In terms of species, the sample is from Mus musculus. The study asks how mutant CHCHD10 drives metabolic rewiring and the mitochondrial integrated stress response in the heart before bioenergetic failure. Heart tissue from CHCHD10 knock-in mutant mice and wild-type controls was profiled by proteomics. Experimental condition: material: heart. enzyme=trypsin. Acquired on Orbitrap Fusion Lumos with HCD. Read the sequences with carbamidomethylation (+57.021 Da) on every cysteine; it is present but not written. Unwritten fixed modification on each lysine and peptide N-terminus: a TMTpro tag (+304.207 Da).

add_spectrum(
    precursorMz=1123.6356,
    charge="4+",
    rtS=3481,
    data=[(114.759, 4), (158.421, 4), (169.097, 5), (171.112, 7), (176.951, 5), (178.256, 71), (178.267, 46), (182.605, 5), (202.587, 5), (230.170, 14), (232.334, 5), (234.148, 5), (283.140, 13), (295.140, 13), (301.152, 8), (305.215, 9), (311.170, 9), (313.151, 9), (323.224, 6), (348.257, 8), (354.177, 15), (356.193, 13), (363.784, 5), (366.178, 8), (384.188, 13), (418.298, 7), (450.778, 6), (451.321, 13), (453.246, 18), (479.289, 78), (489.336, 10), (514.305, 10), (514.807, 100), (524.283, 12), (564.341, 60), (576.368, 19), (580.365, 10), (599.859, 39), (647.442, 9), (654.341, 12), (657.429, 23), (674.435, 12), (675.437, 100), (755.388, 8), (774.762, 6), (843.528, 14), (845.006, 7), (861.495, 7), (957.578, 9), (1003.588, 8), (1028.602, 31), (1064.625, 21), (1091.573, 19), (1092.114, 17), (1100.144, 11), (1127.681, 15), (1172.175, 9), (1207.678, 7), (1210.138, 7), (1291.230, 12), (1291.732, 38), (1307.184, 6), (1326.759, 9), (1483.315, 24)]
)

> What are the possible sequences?
LASVPAGGAVAVSAAPGSAAPAAGSAPAAAEEKKDEK
Estimated probability: 99%

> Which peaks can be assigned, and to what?
675.437 = b4, 564.341 = y4^2+, 1291.732 = y17^2+, 1028.602 = b9, 1483.315 = y22^2+, 657.429 = b4-18, 1064.625 = y11^2+, 576.368 = b3, 453.246 = internal PAGGAV, 1127.681 = b10, 354.177 = internal PAGGA, 843.528 = b6, 283.140 = internal PAGG, 451.321 = y1, 384.188 = internal PGSAA, 1100.144 = y12^2+, 580.365 = y2, 489.336 = b2, 647.442 = a4, 311.170 = internal AAPA, 305.215 = cleaved tag, 1172.175 = y14^2+, 313.151 = internal APGS, 957.578 = b8, 418.298 = b1, 1207.678 = y15^2+, 861.495 = y17^3+, 845.006 = y6^2+

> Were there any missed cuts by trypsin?
Total missed: 2 (after K33 and K34).

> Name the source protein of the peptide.
Large ribosomal subunit protein P2 (Rplp2, P99027), residues 62 to 98 (shared; other genes: 1).

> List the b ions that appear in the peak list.
b1, b2, b3, b4, b6, b8, b9 and b10.

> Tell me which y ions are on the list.
y1, y2, y4, y6, y11, y12, y14, y15, y17 and y22.